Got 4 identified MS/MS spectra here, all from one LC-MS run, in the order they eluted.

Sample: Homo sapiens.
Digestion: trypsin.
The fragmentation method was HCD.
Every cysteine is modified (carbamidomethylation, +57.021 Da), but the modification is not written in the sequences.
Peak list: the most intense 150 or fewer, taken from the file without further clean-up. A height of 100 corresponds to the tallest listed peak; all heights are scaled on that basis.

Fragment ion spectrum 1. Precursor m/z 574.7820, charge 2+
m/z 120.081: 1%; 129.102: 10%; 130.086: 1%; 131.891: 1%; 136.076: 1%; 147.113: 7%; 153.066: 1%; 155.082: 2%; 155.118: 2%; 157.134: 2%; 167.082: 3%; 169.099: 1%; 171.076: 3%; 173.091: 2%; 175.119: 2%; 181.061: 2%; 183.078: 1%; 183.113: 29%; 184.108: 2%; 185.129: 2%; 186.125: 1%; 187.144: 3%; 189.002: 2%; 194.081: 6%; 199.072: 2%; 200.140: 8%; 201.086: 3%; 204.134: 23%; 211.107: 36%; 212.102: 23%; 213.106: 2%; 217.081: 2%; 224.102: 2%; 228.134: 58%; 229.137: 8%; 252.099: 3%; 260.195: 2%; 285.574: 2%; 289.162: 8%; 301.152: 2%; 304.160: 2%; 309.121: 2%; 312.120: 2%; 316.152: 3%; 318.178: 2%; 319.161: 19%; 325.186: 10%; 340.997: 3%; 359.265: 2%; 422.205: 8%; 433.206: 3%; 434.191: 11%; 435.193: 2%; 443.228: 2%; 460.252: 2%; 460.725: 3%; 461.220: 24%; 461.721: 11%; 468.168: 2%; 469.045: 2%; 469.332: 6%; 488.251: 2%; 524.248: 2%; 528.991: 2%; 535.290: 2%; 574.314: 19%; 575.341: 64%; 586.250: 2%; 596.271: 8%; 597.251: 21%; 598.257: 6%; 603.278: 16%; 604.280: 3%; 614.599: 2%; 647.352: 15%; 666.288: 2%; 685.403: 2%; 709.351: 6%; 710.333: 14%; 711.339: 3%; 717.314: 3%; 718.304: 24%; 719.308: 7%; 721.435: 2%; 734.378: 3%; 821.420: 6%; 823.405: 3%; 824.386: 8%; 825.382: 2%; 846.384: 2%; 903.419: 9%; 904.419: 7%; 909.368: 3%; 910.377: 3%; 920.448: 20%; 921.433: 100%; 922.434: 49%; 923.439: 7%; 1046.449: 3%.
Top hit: LNPNLYDN(deam)GK (almost certain, 98%)
Peak identities:
- y1-H2O, 129.10
- y1-NH3, 130.09
- imm Y, 136.08
- y1, 147.11
- int. NP-CO, 184.11
- y2-H2O, 186.13
- a2, 200.14
- y2, 204.13
- b2-NH3, 211.11
- int. NP, 212.10
- int. NP iso1, 213.11
- b2, 228.13
- b2 iso1, 229.14
- y3-H2O, 301.15
- y3, 319.16
- b3, 325.19
- b4-NH3, 422.21
- y4, 434.19
- y4 iso1, 435.19
- y8^2, 461.22
- y8^2 iso1, 461.72
- int. PNLY, 488.25
- b5-NH3, 535.29
- y5, 597.25
- y5 iso1, 598.26
- int. PNLYD, 603.28
- int. PNLYD iso1, 604.28
- y6, 710.33
- y6 iso1, 711.34
- int. PNLYDN(deam), 718.30
- int. PNLYDN(deam) iso1, 719.31
- y7, 824.39
- y7 iso1, 825.38
- y8-H2O, 903.42
- y8-H2O iso1, 904.42
- y8, 921.43
- y8 iso1, 922.43
- y8 iso2, 923.44

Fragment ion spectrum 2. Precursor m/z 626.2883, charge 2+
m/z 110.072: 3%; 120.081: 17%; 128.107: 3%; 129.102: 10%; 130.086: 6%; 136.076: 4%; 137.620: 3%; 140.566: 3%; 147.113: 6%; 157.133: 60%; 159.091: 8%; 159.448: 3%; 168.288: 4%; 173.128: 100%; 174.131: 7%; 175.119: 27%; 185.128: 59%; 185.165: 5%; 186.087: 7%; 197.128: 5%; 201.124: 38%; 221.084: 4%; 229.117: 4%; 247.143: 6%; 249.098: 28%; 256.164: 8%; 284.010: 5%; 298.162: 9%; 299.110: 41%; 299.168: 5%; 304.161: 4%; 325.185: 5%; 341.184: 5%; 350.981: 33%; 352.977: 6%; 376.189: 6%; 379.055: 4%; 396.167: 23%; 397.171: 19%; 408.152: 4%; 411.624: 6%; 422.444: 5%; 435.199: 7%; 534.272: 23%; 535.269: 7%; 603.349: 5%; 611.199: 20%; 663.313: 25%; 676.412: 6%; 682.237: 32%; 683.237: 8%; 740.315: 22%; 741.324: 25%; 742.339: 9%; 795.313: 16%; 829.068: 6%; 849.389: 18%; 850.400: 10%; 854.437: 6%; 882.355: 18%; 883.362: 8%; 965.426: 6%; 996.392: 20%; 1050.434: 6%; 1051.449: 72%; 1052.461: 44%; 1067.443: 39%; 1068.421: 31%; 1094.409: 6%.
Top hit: SISN(deam)WEVMER (almost certain, 99%)
Peak identities:
- imm W, 159.09
- a2, 173.13
- a2 iso1, 174.13
- y1, 175.12
- b2, 201.12
- y2, 304.16
- y3, 435.20
- y4, 534.27
- y5, 663.31
- y6, 849.39
- y6 iso1, 850.40
- y8, 1051.45
- y8 iso1, 1052.46

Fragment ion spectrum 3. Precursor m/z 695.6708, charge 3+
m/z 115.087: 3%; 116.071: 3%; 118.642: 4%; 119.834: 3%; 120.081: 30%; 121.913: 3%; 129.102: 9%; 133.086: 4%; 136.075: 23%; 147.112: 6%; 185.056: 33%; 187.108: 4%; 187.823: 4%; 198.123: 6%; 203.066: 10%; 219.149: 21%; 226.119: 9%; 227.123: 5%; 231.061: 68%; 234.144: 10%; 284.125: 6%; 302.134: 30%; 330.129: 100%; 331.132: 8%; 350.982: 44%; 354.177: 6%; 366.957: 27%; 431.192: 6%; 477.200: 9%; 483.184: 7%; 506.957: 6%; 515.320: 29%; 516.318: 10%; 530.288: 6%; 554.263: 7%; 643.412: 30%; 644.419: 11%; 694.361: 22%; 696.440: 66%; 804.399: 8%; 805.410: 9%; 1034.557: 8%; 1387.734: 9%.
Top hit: DDVFGYPQQFEDKPALSK picked at isotope +1 (highly likely, 90%)
Peak identities:
- imm F, 120.08
- y1-H2O, 129.10
- imm Y, 136.08
- y1, 147.11
- int. PQ-CO, 198.12
- a2, 203.07
- int. PQ, 226.12
- b2, 231.06
- y2, 234.14
- a3, 302.13
- b3, 330.13
- b3 iso1, 331.13
- int. PQQ, 354.18
- b4, 477.20
- y5, 515.32
- y5 iso1, 516.32
- y6, 643.41
- y6 iso1, 644.42
- y14^2, 804.40
- y9, 1034.56
- y12, 1387.73

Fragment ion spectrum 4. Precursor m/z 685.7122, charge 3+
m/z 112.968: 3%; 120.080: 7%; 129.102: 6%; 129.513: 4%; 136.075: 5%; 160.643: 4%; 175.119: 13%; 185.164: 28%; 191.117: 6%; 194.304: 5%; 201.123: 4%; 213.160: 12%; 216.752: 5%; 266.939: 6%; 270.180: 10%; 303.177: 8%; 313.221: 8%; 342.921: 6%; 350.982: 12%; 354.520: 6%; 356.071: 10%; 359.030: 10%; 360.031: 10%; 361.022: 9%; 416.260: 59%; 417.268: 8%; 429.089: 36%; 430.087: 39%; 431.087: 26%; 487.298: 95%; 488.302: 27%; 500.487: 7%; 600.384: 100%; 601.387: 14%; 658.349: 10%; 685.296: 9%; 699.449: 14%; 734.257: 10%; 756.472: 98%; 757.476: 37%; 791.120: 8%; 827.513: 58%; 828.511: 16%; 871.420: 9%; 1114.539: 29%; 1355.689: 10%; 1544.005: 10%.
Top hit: VIESTQGLGNDLAGVLALQR picked at isotope +1 (highly likely, 90%)
Peak identities:
- y1, 175.12
- a2, 185.16
- b2, 213.16
- int. GVL, 270.18
- y2, 303.18
- y3, 416.26
- y4, 487.30
- y4 iso1, 488.30
- y5, 600.38
- y5 iso1, 601.39
- b6, 658.35
- y6, 699.45
- y7, 756.47
- y7 iso1, 757.48
- y8, 827.51
- y8 iso1, 828.51
- b11, 1114.54
- b14, 1355.69